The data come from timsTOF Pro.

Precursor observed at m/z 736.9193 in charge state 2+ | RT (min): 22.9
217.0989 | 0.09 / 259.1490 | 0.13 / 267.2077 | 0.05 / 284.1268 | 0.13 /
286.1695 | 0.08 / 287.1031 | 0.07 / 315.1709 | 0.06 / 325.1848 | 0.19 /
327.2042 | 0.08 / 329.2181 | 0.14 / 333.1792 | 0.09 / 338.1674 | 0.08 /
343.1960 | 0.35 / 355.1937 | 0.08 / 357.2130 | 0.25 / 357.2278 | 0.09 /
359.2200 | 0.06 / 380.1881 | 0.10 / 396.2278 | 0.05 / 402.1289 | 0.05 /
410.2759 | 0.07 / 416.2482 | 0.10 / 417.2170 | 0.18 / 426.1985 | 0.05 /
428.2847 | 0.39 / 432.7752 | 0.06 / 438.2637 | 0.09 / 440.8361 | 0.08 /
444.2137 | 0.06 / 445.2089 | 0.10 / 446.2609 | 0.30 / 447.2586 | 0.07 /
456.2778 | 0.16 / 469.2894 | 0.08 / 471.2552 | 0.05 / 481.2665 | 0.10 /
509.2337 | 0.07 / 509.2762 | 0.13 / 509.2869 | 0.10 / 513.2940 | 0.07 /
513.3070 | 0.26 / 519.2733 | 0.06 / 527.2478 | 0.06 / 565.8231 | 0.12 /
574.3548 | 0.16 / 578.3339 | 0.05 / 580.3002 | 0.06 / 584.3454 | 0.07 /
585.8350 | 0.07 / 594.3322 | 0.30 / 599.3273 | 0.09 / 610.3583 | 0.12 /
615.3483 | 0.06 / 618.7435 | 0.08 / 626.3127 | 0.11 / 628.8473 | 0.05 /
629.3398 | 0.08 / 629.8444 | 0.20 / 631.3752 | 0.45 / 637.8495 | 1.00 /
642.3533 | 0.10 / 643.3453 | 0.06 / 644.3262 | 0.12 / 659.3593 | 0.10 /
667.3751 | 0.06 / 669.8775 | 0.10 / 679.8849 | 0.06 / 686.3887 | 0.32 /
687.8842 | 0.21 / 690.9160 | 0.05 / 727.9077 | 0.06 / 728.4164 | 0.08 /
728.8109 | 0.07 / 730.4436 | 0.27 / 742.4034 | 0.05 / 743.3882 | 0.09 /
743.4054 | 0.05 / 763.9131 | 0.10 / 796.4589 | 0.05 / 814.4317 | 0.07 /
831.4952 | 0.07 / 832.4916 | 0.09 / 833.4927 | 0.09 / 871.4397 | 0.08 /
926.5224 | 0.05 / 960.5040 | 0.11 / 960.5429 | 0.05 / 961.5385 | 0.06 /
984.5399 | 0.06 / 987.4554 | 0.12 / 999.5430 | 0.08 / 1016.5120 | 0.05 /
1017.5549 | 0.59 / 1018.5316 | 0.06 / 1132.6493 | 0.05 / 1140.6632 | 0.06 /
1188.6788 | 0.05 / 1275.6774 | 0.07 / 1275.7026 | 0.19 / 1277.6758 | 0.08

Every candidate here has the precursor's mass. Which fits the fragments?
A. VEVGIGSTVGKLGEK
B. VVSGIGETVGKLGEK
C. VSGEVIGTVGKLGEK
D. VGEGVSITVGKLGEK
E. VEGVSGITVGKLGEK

Answer B: VVSGIGETVGKLGEK. Matched b and y ions: 10 for A, 19 for B, 11 for C, 10 for D and 10 for E.

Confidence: 99%
Ion assignments: 333.1792 [y3] | 446.2609 [y4] | 574.3548 [y5] | 631.3752 [y6] | 730.4436 [y7] | 831.4952 [y8] | 416.2482 [y8^2+] | 960.5429 [y9] | 1017.5549 [y10] | 509.2869 [y10^2+] | 565.8231 [y11^2+] | 594.3322 [y12^2+] | 637.8495 [y13^2+] | 343.1960 [b4] | 456.2778 [b5] | 513.3070 [b6] | 642.3533 [b7] | 743.3882 [b8] | 1140.6632 [b12] | 315.1709 [y3-H2O] | 357.2130 [y7-NH3^2+] | 999.5430 [y10-H2O] | 628.8473 [y13-H2O^2+] | 629.3398 [y13-NH3^2+] | 325.1848 [b4-H2O] | 438.2637 [b5-H2O] | 428.2847 [a5] | 727.9077 [parent-H2O^2+] | 728.4164 [parent-NH3^2+]